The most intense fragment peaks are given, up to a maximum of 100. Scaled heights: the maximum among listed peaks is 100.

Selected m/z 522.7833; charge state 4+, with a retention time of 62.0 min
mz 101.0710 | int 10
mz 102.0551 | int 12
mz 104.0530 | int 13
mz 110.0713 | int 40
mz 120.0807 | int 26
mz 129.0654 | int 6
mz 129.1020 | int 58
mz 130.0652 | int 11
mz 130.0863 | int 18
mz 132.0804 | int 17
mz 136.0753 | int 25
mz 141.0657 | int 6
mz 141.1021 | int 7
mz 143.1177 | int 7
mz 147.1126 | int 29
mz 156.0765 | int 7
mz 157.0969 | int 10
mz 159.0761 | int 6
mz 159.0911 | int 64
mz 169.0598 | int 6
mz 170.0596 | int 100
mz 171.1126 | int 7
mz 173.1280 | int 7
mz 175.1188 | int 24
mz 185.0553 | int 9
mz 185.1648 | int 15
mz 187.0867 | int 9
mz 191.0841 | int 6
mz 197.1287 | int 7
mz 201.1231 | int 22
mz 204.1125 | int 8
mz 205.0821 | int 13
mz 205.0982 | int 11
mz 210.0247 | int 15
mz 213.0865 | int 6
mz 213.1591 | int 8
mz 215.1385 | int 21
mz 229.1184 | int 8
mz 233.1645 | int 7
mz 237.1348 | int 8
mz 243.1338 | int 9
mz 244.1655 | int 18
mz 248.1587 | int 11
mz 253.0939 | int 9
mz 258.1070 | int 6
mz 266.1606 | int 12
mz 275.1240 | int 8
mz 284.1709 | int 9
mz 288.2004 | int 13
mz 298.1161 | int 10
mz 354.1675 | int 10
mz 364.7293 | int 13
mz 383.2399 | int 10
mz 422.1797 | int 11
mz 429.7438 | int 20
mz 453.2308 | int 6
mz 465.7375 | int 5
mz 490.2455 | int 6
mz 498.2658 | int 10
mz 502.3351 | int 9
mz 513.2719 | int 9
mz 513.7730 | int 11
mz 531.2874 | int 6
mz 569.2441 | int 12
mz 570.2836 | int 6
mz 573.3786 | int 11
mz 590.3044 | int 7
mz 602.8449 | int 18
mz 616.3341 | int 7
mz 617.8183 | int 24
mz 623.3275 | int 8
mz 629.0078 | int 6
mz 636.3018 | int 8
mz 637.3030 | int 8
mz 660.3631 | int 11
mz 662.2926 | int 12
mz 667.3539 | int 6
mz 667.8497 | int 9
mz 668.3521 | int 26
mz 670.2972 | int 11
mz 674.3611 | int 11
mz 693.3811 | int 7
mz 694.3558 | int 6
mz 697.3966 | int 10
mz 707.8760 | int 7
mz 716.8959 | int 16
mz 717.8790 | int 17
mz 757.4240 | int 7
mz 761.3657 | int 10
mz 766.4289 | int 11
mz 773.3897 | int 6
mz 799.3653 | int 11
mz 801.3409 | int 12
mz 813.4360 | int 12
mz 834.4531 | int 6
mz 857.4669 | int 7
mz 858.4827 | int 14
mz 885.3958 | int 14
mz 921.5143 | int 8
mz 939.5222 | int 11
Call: unknown

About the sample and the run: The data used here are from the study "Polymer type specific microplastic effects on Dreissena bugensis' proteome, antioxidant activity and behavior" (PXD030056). Taxonomy: Dreissena rostriformis bugensis. Digestion of the proteins employed trypsin. Analysis was carried out on Q Exactive HF-X.